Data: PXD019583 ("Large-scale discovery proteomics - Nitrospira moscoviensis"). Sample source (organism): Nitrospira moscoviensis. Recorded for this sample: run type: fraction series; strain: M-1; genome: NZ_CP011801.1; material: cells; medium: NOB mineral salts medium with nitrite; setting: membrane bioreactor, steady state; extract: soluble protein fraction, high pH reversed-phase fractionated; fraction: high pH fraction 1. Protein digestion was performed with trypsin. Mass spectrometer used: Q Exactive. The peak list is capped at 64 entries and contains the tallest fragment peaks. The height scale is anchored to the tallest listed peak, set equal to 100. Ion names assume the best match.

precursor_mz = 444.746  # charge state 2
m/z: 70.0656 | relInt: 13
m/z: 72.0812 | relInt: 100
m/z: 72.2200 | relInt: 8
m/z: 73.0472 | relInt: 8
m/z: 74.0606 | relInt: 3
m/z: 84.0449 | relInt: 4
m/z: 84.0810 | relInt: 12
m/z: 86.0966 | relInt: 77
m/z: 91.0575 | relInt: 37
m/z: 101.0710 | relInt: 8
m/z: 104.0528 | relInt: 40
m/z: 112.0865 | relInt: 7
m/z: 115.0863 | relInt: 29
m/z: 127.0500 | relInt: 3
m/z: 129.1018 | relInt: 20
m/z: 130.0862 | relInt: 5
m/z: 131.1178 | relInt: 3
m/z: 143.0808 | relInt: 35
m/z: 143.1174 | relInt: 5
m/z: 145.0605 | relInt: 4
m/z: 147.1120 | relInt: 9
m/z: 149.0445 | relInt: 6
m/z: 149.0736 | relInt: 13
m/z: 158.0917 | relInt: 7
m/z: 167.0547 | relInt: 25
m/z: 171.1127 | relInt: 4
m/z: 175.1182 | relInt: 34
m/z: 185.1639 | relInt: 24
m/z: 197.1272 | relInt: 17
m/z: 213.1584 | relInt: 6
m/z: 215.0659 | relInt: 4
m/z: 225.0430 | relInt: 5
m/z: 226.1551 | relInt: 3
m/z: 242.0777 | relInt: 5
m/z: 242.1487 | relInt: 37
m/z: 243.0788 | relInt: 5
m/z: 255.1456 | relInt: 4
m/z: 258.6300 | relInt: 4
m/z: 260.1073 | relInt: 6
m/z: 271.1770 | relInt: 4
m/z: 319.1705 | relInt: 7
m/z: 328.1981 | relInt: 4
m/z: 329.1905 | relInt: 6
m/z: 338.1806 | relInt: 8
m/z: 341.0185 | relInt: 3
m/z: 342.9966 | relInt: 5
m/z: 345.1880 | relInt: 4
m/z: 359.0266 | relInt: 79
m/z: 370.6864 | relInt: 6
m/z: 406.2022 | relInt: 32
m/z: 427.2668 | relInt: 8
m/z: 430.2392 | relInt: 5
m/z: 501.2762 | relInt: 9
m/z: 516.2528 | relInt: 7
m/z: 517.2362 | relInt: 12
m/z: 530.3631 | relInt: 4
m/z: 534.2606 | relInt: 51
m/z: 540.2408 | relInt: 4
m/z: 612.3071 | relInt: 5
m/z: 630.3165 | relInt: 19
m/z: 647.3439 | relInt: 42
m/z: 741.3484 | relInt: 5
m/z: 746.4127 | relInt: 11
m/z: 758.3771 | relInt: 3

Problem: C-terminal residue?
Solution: Residue: arginine (R).

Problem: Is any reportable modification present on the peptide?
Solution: No.

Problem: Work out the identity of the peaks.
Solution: 72.0812 V immonium; 84.0449 Q-17 immonium; 86.0966 L/I immonium; 101.0710 Q immonium; 112.0865 R-17 immonium; 115.0863 a2; 127.0500 internal-SG-18; 143.0808 b2; 143.1174 internal-AV-28; 145.0605 internal-SG; 158.0917 y1-17; 171.1127 internal-AV; 175.1182 y1; 185.1639 internal-VI-28; 213.1584 internal-VI; 242.1487 b3; 258.6300 y5-18^2+; 319.1705 y3; 406.2022 y4; 516.2528 y5-18; 517.2362 y5-17; 534.2606 y5; 630.3165 y6-17; 647.3439 y6; 746.4127 y7

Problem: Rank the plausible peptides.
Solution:
  AAVIQSGSR	very high, 99%
Likely interfering peptide: MQEATGPR [z=2] - 260.1073 b2; 329.1905 y3; 430.2392 y4; 501.2762 y5; 758.3771 y7